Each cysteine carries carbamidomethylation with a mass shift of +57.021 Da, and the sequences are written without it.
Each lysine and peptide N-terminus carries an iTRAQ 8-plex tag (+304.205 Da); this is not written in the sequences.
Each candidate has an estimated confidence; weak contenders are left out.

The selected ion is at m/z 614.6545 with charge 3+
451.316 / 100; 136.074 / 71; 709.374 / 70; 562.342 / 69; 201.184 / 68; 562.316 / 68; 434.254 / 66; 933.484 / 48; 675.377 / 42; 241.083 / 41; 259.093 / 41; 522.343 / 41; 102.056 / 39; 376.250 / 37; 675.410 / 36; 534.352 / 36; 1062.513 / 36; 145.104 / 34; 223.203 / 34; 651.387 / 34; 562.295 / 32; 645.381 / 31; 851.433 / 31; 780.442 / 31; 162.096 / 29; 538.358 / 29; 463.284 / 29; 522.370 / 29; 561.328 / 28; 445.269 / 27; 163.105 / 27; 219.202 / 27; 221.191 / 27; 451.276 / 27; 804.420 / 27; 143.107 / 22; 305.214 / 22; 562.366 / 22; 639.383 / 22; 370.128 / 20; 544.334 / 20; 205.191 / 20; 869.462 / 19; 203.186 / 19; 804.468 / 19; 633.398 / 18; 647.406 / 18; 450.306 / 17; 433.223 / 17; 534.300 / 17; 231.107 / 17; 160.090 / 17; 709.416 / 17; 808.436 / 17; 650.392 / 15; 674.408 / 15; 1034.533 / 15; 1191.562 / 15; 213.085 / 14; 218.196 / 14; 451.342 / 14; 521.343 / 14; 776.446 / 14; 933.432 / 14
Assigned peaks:
y1: 451.32
y3: 651.39
y4: 780.44
b1: 434.25
b2: 562.32
b3: 675.41
b5: 933.48
b6: 1062.51
b7: 1191.56
y3-H2O: 633.40
a3: 647.41
a6: 1034.53
imm(E): 102.06
cleaved tag: 305.21
Peptide: EQLEEEEEAK
Probability: 0.99
PTMs: only the fixed ones
Monoisotopic mass: 1840.9516 Da
Bonds covered: 7 of 9
From protein: Myosin-9 (MYH9, A0ABI7YXZ1)
Stretches of unproven order: E8-A9

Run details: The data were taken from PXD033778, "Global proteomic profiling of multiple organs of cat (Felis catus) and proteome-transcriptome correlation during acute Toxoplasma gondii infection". Source species: Felis catus. Sample details: time: 7 days post-infection. The protease here was trypsin. MS used: TripleTOF 5600.